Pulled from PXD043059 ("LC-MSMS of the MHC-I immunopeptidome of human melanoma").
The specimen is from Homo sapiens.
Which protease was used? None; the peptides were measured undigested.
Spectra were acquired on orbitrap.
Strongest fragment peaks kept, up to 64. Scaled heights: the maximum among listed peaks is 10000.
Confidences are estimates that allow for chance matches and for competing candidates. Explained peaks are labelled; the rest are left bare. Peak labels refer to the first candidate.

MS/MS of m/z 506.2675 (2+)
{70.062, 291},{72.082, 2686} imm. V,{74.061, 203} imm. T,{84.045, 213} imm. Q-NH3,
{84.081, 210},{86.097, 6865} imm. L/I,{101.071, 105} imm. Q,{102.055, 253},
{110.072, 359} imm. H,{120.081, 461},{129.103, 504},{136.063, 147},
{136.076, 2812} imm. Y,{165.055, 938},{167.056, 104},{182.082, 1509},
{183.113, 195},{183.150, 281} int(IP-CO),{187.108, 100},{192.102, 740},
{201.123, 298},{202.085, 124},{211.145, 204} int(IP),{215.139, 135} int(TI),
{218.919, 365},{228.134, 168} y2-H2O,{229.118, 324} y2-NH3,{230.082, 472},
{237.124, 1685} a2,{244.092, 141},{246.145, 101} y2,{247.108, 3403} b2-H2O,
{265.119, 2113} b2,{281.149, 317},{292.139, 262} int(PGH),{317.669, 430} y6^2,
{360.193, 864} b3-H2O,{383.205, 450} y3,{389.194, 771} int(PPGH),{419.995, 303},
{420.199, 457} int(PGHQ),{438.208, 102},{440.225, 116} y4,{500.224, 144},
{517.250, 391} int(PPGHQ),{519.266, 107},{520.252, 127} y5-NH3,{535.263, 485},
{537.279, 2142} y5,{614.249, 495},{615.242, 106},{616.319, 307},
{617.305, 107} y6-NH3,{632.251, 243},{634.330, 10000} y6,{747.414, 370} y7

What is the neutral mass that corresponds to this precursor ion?
Subtract 1.00728 from the m/z and multiply the result by 2: 1010.520 Da.

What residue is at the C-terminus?
V = valine.

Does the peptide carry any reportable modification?
No modifications to list.

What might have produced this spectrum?
YTIPPGHQV (confidence 0.99)

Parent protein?
Lanosterol 14-alpha demethylase (CYP51A1, Q16850), residues 399 to 407.

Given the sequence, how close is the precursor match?
Computed m/z 506.2665, giving +1.9 ppm error.

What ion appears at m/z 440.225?
The m/z 440.225 peak is y4, meaning the last 4 residues (GHQV), charge 1+.